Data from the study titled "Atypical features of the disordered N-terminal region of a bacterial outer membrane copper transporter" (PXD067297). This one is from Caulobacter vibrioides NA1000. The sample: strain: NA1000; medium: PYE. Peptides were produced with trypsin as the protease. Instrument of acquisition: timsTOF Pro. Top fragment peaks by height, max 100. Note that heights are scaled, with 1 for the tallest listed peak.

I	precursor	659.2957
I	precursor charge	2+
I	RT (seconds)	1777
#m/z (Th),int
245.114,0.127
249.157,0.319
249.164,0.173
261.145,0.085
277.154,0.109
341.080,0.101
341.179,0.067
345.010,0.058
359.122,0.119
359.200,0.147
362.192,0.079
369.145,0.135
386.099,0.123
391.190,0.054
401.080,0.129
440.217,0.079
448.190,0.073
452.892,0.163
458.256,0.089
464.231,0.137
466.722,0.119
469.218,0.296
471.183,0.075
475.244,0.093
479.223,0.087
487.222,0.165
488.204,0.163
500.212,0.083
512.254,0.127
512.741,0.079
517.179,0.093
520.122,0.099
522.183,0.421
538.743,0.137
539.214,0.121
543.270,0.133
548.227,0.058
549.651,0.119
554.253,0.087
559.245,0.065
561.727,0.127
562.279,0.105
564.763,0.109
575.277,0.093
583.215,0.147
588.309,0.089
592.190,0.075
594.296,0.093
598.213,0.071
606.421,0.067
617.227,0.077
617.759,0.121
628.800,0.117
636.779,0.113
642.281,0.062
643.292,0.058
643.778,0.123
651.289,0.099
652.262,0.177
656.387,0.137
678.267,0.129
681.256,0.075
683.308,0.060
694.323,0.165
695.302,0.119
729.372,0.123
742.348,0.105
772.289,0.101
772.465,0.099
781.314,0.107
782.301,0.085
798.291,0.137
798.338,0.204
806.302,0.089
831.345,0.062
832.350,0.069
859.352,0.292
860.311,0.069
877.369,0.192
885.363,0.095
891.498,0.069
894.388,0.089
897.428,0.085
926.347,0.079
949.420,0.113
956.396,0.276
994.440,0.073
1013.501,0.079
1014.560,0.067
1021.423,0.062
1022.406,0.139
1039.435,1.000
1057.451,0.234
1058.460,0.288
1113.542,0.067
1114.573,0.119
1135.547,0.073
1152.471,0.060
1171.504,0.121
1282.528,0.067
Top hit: YLYNEDSATIE [more likely than not, 75%] or YLYNEDSATLE [less likely, 20%]
Leucine and isoleucine cannot be told apart here.
Precursor neutral mass: 1316.577 Da
Interpreted peaks for the first candidate: 249.157 (a2), 261.145 (y2), 277.154 (b2), 359.122 (int NED), 362.192 (y3), 440.217 (b3), 522.183 (int YNED), 554.253 (b4), 683.308 (b5), 781.314 (b6-NH3), 798.338 (b6), 885.363 (b7), 956.396 (b8), 1039.435 (b9-H2O), 1057.451 (b9), 1058.460 (b9 isotope)